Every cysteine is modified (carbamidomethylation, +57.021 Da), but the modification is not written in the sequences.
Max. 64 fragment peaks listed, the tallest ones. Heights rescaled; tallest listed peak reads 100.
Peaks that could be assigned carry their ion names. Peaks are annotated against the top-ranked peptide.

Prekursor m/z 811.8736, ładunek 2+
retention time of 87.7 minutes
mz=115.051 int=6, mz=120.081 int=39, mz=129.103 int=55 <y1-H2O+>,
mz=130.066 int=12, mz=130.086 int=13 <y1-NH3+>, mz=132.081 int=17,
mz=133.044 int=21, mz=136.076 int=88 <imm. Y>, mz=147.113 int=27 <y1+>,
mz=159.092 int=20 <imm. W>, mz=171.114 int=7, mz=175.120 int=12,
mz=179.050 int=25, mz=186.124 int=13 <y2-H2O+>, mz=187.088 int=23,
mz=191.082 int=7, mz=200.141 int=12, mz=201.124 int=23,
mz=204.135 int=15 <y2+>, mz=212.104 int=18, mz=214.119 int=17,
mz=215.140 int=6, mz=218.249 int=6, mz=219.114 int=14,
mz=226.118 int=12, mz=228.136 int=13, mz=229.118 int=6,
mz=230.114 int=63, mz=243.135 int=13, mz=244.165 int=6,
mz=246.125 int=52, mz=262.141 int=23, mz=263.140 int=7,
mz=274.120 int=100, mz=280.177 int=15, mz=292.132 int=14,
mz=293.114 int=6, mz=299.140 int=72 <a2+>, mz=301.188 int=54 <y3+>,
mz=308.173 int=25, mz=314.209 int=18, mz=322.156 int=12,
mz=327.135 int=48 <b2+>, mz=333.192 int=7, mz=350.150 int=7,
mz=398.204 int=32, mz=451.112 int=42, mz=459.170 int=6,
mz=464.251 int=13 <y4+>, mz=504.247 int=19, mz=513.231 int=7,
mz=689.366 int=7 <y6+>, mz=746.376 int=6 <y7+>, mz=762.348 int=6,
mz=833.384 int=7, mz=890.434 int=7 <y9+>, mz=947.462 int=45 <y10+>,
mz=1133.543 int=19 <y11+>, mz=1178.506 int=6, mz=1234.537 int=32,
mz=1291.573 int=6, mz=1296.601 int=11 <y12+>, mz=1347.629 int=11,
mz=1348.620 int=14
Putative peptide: YYYWGGSGPQYPGK
Chance of being right: 0.99
Other contenders: -
PTMs: none
Precursor error: +7.7 ppm
Matched intensity: 37%
Cleavages seen: 10 of 13
From protein: Neurexin-4 (NEMVEDRAFT_v1g240263, A7RRW5)
Protein positions: 582-595
Measured neutral mass: 1621.733 Da
Order taken from the database: G6-S7, P9-Q10

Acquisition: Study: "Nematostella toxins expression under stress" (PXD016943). Species of origin: Nematostella vectensis. Sample conditions: material: whole polyps (3 females pooled); strain: North Carolina population; treatment: control (20 °C, normal conditions). The peptides result from digestion with trypsin. The fragmentation method was HCD, and the measurements were made on Q Exactive.